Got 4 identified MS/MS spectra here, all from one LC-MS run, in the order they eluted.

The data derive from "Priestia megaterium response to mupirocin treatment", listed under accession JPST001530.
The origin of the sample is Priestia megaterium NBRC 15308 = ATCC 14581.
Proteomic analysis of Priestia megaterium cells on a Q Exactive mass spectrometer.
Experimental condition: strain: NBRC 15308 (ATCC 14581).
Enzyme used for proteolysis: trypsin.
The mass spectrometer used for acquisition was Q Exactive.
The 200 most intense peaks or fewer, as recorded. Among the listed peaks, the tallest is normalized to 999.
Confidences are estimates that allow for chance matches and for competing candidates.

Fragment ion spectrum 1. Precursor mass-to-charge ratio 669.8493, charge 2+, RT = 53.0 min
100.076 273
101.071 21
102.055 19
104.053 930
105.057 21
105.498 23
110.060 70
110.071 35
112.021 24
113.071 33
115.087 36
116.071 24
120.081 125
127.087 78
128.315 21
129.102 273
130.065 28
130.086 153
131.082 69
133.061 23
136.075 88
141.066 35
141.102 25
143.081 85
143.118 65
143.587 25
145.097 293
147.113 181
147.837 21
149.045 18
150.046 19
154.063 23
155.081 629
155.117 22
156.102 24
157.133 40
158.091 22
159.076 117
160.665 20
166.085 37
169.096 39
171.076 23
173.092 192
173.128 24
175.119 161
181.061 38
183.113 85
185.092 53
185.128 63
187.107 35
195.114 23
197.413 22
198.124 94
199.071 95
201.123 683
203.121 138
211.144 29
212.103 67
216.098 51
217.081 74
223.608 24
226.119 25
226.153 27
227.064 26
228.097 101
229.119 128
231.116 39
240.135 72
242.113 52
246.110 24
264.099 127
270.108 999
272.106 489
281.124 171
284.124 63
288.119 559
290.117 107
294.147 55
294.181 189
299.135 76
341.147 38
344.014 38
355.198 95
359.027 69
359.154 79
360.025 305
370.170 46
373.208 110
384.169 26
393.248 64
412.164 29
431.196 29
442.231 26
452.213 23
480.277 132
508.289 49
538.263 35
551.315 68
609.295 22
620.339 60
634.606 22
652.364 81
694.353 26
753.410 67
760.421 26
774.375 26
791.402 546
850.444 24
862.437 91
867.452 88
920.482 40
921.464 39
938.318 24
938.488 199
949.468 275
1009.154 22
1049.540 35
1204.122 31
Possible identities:
  ATDIANTTASVFK 99%
What each peak is: y1 147.11 | y2 294.18 | y3 393.25 | y4 480.28 | y5 551.32 | y6 652.36 | y7 753.41 | y8 867.45 | y9 938.49 | b2 173.09 | b3 288.12 | y1-H2O 129.10 | y1-NH3 130.09 | y9-H2O 920.48 | y9-NH3 921.46 | b2-H2O 155.08 | b3-H2O 270.11 | a2 145.10 | immonium F 120.08
Probable second peptide in the scan: ASMVSAPGEFSVR (2+, m/z 669.33): b2 159.08 | y1 175.12 | b3 290.12 | y4 508.29 | y6 694.35 | y7 791.40 | y8 862.44 | y9 949.47

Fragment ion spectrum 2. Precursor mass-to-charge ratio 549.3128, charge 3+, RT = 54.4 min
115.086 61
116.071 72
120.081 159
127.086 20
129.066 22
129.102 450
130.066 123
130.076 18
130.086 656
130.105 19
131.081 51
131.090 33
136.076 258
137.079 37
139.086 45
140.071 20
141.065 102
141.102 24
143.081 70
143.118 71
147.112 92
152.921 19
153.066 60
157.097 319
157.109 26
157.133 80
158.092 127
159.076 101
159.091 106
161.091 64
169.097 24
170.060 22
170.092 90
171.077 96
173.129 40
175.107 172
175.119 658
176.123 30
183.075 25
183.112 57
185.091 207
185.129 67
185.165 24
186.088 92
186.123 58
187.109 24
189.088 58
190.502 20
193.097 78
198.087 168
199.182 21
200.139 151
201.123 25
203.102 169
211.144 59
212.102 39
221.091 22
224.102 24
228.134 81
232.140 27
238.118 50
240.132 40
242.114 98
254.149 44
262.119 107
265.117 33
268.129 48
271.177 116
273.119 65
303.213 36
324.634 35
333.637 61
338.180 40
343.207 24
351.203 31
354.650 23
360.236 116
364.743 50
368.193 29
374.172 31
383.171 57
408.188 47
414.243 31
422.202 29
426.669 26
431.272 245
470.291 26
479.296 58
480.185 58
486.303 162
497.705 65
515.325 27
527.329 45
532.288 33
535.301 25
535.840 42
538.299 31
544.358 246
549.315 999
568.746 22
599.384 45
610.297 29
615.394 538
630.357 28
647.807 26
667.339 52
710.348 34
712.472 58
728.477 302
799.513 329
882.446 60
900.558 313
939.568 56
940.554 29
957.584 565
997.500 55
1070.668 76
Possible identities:
  TTTSANLGTALALAGKR 99%
What each peak is: y1 175.12 | y2 303.21 | y3 360.24 | y4 431.27 | y5 544.36 | y6 615.39 | y7 728.48 | y7++ 364.74 | y8 799.51 | y9 900.56 | y10 957.58 | y10++ 479.30 | y11 1070.67 | y11++ 535.84 | b2 203.10 | y1-H2O 157.11 | y1-NH3 158.09 | y3-NH3 343.21 | y4-NH3 414.24 | y5-NH3 527.33 | y10-H2O 939.57 | y10-NH3 940.55 | y10-H2O++ 470.29 | b2-H2O 185.09 | a2 175.11 | precursor+++ 549.32 | int. AG 129.07 | int. SA-CO 131.08 | int. SA-H2O 141.07 | int. AL-CO 157.13 | int. SA 159.08 | int. TS-CO 161.09 | int. TS-H2O 171.08 | int. AL 185.13 | int. AN 186.09 | int. GK 186.12 | int. TS 189.09 | int. NL-CO 200.14 | int. NL 228.13 | int. SAN 273.12 | y1 M+1 176.12

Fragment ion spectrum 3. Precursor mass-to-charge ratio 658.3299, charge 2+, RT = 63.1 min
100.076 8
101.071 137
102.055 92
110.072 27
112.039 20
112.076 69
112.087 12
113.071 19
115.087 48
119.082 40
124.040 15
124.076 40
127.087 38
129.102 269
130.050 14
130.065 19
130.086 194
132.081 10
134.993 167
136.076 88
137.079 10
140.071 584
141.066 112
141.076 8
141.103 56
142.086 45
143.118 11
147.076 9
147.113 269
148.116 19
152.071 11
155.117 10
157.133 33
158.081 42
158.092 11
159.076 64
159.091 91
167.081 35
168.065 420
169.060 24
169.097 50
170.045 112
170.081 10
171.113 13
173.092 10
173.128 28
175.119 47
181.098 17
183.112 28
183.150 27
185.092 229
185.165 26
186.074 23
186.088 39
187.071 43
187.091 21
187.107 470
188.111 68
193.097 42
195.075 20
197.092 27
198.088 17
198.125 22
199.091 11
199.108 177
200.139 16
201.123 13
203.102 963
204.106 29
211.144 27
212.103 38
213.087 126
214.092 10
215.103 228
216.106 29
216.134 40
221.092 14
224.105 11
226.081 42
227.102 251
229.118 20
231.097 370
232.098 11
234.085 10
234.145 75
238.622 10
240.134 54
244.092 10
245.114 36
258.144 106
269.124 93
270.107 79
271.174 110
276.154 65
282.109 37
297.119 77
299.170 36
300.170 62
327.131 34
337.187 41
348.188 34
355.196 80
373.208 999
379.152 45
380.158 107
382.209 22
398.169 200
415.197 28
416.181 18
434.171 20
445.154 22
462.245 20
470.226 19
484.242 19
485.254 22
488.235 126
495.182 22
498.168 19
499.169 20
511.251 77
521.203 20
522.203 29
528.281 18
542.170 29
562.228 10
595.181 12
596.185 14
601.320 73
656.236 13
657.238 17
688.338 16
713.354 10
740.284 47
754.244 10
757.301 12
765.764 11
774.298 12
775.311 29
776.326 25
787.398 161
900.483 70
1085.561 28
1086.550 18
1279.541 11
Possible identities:
  TEGGAIWLDPEK 99%
What each peak is: y1 147.11 | y2 276.15 | y3 373.21 | y4 488.24 | y5 601.32 | y6 787.40 | y7 900.48 | y10 1085.56 | b2 231.10 | b5 416.18 | y1-H2O 129.10 | y1-NH3 130.09 | y2-H2O 258.14 | y3-H2O 355.20 | y4-H2O 470.23 | b2-H2O 213.09 | b3-H2O 270.11 | b4-H2O 327.13 | b5-H2O 398.17 | b6-H2O 511.25 | a2 203.10 | int. EG-CO 159.08 | int. EG-H2O 169.06 | int. GGA 186.09 | int. EG 187.07 | int. PE-CO 199.11 | int. LD-CO 201.12 | int. EGG-H2O 226.08 | int. PE 227.10 | int. LD 229.12 | int. EGG 244.09 | int. GGAI 299.17 | int. IW 300.17 | int. WLD 415.20 | int. IWLD 528.28 | immonium E 102.06 | immonium W 159.09 | y1 M+1 148.12 | a2 M+1 204.11 | b2-H2O M+1 214.09 | b2 M+1 232.10

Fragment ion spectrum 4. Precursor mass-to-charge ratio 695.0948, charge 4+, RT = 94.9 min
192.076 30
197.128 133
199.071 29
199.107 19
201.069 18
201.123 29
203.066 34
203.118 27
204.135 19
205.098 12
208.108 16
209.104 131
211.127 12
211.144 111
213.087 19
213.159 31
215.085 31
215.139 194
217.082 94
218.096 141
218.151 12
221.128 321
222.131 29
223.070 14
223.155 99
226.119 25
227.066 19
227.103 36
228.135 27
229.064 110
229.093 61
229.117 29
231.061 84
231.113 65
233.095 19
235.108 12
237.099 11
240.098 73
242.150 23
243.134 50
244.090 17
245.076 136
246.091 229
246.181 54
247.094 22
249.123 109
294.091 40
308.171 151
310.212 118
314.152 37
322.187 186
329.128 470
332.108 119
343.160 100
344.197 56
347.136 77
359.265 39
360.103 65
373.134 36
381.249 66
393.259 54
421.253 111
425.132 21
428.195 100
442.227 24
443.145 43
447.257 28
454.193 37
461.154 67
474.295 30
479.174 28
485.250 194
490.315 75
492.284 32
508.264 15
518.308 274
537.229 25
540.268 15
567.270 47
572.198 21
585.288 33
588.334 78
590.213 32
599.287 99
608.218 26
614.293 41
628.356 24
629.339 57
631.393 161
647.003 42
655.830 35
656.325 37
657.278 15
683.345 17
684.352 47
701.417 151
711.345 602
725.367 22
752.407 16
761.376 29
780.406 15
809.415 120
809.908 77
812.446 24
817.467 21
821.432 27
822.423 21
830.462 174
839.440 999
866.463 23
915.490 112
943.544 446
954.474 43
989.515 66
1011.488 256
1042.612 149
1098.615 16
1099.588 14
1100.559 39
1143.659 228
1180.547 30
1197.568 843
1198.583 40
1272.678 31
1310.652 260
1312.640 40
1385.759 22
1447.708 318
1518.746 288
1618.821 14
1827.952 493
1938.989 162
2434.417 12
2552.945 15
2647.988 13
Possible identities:
  LTFTDDEQPIVAHIWGDKPEYFR 99%
What each peak is: y2 322.19 | y3 485.25 | y4 614.29 | y5 711.35 | y6 839.44 | y7 954.47 | y8 1011.49 | y9 1197.57 | y9++ 599.29 | y10 1310.65 | y10++ 655.83 | y11 1447.71 | y12 1518.75 | y13++ 809.42 | y15 1827.95 | b2 215.14 | y6-H2O 821.43 | y9-NH3 1180.55 | y16-NH3 1938.99 | b2-H2O 197.13 | b3-H2O 344.20 | b12-H2O 1312.64 | int. TD-H2O 199.07 | int. PE-CO 199.11 | int. DD-CO 203.07 | int. AH 209.10 | int. PI 211.14 | int. IV 213.16 | int. TD 217.08 | int. TF-CO 221.13 | int. QP 226.12 | int. DE-H2O 227.07 | int. PE 227.10 | int. DD 231.06 | int. TF-H2O 231.11 | int. DE 245.08 | int. TF 249.12 | int. VAH 308.17 | int. PIV 310.21 | int. TDD 332.11 | int. DDE 360.10 | int. DEQ 373.13 | int. PIVA 381.25 | int. IVAH 421.25 | int. TDDE 461.15 | int. FTDD 479.17 | int. AHIW 508.26 | int. PIVAH 518.31 | int. PIVAHI 631.39 | int. TF-CO M+1 222.13